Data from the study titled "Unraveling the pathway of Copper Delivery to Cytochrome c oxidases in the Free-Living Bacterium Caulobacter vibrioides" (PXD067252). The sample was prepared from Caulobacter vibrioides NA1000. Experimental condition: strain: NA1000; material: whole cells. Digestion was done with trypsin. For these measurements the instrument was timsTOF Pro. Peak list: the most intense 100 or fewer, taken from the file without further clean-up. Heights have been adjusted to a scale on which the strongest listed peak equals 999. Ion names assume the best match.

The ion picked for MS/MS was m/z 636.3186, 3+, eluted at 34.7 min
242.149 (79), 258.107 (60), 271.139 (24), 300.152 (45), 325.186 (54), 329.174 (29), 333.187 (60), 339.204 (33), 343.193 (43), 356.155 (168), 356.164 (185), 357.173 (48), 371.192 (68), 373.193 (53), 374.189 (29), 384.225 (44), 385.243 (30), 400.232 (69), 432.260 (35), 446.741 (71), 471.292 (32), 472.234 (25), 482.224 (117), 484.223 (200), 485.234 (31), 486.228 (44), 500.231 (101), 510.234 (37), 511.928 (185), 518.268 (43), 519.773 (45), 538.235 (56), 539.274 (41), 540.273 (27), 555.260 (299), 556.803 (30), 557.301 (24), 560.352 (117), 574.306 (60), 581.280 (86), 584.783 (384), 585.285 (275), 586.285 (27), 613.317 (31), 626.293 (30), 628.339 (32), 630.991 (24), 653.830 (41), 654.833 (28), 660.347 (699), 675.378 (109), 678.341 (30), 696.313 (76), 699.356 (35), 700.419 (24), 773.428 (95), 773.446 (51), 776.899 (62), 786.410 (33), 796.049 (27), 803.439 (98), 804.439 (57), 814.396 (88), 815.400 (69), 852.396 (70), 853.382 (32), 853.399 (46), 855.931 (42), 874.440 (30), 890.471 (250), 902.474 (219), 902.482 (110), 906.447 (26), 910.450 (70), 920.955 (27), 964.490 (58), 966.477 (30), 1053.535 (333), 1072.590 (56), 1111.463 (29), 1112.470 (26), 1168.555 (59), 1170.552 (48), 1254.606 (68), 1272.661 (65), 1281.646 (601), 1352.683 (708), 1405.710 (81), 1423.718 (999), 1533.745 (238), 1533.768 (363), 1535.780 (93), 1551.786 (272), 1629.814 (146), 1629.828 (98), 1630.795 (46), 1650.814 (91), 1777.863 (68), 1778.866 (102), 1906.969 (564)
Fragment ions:
242.149,internal LQ
271.139,internal QAA
333.187,y3
356.164,b3
371.192,internal AAID
373.193,internal MLQ
384.225,internal LQAA
432.260,y4
484.223,b4
518.268,y9-H2O^2+
538.235,b5-NH3
555.260,b5
560.352,y5
584.783,y10^2+
585.285,y10^2+ iso1
626.293,b6
675.378,y6
786.410,y7-NH3
803.439,y7
804.439,y7 iso1
890.471,y8
1053.535,y9
1168.555,y10
1281.646,y11
1352.683,y12
1405.710,y13-H2O
1423.718,y13
1533.768,y14-H2O
1551.786,y14
1778.866,y16-NH3
Plausible peptides:
* (pyro)-EMLQAAIDYSQDKVTGR | 0.70
* something unlisted | 0.30
Precursor neutral mass: 1905.934 Da